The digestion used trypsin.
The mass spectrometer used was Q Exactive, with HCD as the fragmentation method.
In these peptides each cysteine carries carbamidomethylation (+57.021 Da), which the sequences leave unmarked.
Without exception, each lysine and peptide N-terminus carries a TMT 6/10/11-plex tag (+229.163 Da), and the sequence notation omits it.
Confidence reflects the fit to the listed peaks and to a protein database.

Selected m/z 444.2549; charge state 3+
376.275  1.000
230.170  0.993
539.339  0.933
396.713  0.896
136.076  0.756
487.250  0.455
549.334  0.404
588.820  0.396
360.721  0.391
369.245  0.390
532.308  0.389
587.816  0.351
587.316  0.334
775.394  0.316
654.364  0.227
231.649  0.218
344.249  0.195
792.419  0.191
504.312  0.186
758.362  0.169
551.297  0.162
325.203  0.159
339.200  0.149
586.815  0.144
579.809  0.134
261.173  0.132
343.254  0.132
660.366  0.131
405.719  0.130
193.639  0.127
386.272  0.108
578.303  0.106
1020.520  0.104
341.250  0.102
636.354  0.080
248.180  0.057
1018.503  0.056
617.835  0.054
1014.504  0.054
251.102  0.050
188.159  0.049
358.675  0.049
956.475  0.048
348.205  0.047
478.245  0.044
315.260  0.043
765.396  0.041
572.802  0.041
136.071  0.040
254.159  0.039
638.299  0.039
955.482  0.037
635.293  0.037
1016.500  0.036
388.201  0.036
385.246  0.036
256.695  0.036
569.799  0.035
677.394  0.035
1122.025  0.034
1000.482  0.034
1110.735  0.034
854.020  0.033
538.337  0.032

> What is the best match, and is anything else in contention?
1. RGSFDYK [0.90]

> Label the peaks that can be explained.
136.076 = immonium Y, 193.639 = b1(2+), 230.170 = whole tag, 339.200 = b4(2+), 376.275 = y1, 386.272 = b1, 388.201 = b5-NH3(2+), 396.713 = b5(2+), 478.245 = b6(2+), 539.339 = y2, 636.354 = y3-H2O, 654.364 = y3, 660.366 = b4-NH3, 677.394 = b4, 775.394 = b5-NH3, 792.419 = b5, 955.482 = b6